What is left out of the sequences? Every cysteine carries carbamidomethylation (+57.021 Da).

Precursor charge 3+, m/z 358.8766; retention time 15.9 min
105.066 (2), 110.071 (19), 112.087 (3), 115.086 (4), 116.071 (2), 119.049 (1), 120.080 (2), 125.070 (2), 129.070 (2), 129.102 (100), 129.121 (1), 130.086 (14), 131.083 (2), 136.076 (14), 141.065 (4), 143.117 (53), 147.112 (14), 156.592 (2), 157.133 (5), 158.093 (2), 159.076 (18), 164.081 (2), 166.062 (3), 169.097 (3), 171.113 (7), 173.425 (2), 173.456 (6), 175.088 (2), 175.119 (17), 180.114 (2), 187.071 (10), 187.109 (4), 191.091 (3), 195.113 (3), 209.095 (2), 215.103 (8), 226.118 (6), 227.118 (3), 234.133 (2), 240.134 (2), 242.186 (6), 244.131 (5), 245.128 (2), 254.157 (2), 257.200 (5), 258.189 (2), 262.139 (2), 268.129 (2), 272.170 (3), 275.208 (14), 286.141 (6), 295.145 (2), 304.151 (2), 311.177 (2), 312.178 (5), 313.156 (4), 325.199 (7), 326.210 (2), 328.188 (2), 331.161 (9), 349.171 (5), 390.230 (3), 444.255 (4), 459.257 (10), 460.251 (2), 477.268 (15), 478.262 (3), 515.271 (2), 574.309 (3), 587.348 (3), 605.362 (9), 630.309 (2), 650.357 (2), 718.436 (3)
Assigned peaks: 147.112 is y(1); 275.208 is y(2); 390.230 is y(3); 477.268 is y(4); 605.362 is y(5); 718.436 is y(6); 171.113 is b(2); 286.141 is b(3); 129.102 is y(1)-H2O; 130.086 is y(1)-NH3; 187.109 is y(3)-NH3++; 459.257 is y(4)-H2O; 587.348 is y(5)-H2O; 268.129 is b(3)-H2O; 143.117 is a(2); 331.161 is internal-KSD
Peptide call: AVDALKSDKK
Chance of being right: 99%
Modified residues: none; Share of listed intensity explained: 53%; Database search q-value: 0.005; From protein: Methylglutaconyl-CoA hydratase, mitochondrial (Auh, Q9JLZ3); Observed mass: 1073.608 Da

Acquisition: The sample originates from Mus musculus. Experimental condition: material: cerebral cortex; treatment: naive (no nerve injury); fraction: 5. Digested with trypsin. Setup: Orbitrap Fusion, HCD.